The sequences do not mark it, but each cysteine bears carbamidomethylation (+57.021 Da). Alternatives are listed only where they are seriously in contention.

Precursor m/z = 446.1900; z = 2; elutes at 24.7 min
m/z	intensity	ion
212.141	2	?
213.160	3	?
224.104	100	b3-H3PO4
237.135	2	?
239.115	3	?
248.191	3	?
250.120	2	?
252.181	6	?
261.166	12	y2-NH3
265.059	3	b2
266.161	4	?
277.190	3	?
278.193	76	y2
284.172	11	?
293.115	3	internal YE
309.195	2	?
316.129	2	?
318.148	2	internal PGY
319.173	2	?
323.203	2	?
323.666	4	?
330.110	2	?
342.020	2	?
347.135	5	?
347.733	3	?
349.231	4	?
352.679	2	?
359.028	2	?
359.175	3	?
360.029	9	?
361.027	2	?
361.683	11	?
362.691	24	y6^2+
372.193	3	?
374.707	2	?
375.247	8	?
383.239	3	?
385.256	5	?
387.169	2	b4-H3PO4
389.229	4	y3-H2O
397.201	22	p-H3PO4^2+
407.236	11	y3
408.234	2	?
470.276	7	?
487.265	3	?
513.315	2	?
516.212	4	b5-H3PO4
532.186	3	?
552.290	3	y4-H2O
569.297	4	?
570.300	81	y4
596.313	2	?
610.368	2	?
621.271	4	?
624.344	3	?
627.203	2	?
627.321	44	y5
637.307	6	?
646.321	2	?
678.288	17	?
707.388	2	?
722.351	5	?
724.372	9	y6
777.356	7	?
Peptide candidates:
1) S(ph)PGYEPR(+6) [0.99]
Modifications: phosphorylation on S1 and a heavy SILAC label on R7
Chemical formula: C29[13C]6H53N10O15P
Theoretical neutral mass: 890.3631 Da
Error: +2.7 ppm
Backbone bonds with an ion: 5 of 6
Protein: Zinc finger protein 768 (ZNF768, Q9H5H4)
Species: Homo sapiens
Precursor neutral mass: 890.365 Da
Order taken from the database: P6-R7

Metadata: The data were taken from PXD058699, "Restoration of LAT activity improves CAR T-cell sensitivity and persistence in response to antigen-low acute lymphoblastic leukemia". Organism(s): Homo sapiens. Sample conditions: strain: Jurkat (CD22BBz CAR clone) co-incubated with NALM6; material: cells; time: 15 min co-incubation; extract: phosphopeptides (TiO2 and Fe-NTA enrichment); fraction: high pH fraction 11. The peptides come from proteins digested with trypsin. MS instrument: Q Exactive HF-X | fragmentation: HCD.